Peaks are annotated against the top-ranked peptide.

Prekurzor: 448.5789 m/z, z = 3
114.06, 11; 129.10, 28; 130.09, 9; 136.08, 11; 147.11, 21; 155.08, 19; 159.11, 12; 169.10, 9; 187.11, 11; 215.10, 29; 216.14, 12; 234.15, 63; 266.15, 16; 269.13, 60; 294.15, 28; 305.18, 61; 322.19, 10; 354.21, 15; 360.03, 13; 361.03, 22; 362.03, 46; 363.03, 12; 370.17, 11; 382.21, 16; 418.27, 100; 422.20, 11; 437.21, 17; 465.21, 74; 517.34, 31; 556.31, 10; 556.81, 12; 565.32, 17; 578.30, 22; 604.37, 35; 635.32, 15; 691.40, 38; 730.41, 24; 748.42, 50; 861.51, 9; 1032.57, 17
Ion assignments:
y_1 +K	147.11
y_2 +S	234.15
y_3 +A	305.18
y_4 +L	418.27
y_5 +V	517.34
y_6 +S	604.37
y_7 +S	691.40
y_8 +G	748.42
y_9 +L	861.51
y_11 +GN	1032.57
y_12^2 +P	565.32
b_1 +(+42.01)-A	114.06
b_2 +T	215.10
y_1-H2O	129.10
y_1-NH3	130.09
y_2-H2O	216.14
y_8-H2O	730.41
y_12-H2O^2	556.31
y_12-NH3^2	556.81
b_3-H2O	294.15
b_5-H2O	465.21
b_6-H2O	578.30
b_7-H2O	635.32
a_2	187.11
internal PG	155.08
internal PGN	269.13
internal TPGN	370.17
internal PGNL	382.21
First choice: (+42.01)-ATPGNLGSSVLASK
Confidence: secure, 99%
Modifications: acetylation on the N-terminus
Precursor mass error: +4.2 ppm
Intensity explained: 81%
Protein's organism: Homo sapiens
Residues the ladder does not order: G4-N5

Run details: The biological material was derived from Homo sapiens. enzyme=trypsin. Fragmentation by HCD.